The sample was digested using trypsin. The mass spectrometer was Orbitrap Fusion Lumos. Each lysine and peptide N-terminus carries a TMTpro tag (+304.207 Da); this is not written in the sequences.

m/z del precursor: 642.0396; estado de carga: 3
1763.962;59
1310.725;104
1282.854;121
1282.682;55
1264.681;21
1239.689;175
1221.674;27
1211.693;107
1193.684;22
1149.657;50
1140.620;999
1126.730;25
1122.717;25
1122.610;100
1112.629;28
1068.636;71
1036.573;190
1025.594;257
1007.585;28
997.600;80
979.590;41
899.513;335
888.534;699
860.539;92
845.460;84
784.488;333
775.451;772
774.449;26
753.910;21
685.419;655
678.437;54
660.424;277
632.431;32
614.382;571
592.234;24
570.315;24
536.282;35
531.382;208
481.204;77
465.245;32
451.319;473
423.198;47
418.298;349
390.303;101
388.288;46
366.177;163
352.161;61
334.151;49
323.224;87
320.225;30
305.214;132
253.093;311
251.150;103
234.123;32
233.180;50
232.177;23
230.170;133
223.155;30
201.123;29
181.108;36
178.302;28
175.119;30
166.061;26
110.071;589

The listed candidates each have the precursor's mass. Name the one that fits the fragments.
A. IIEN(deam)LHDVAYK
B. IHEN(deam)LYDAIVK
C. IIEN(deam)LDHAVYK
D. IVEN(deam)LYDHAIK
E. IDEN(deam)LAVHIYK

Option A. The number of matched b and y ions is 18 for A, 3 for B, 14 for C, 3 for D and 5 for E.

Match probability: 99%
Peak assignments:
imm H 110.071
internal-LH-CO 223.155
internal-LH 251.150
internal-HD 253.093
whole tag 305.214
internal-HDV 352.161
internal-N(deam)LH 366.177
a1+ 390.303
b1+ 418.298
internal-HDVA 423.198
y1+ 451.319
y9+++ 465.245
internal-N(deam)LHD 481.204
b2+ 531.382
y2+ 614.382
a3+ 632.431
b3+ 660.424
y3+ 685.419
y10++ 753.910
b4+ 775.451
y4+ 784.488
a5+ 860.539
b5+ 888.534
y5+ 899.513
a6+ 997.600
b6-H2O+ 1007.585
b6+ 1025.594
y6+ 1036.573
a7+ 1112.629
b7-H2O+ 1122.610
b7+ 1140.620
y7+ 1149.657
a8+ 1211.693
b8-H2O+ 1221.674
b8+ 1239.689
y8+ 1264.681
b9+ 1310.725